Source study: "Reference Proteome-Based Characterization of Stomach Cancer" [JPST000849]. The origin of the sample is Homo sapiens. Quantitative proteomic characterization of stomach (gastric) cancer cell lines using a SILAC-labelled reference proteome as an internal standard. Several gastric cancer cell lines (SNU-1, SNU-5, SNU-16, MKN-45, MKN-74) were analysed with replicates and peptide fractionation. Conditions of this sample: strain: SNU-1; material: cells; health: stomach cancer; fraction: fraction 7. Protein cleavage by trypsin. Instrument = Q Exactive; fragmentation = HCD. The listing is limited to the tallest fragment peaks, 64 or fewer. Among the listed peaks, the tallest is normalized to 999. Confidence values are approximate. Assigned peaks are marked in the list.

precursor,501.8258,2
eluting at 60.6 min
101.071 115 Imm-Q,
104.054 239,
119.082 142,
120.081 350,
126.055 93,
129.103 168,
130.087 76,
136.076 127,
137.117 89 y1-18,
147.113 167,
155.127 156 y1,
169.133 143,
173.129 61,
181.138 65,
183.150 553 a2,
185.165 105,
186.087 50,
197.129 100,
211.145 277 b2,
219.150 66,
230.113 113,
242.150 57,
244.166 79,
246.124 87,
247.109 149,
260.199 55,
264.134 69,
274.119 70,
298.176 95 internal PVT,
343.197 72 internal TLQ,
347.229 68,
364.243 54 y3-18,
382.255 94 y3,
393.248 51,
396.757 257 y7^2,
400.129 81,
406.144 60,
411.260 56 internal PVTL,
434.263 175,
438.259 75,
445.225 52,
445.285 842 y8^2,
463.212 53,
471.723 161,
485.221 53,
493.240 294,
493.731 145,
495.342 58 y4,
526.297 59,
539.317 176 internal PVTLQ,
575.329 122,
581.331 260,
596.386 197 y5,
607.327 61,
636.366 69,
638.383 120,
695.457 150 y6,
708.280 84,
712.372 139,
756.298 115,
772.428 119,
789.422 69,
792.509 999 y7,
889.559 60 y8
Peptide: LPPVTLQVK(+8) [0.99]
Modifications: a heavy SILAC label on K9; Calculated monoisotopic mass: 1001.6365 Da; Backbone bonds with an ion: 7 of 8; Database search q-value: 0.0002; Taxon: Homo sapiens; Observed mass: 1001.637 Da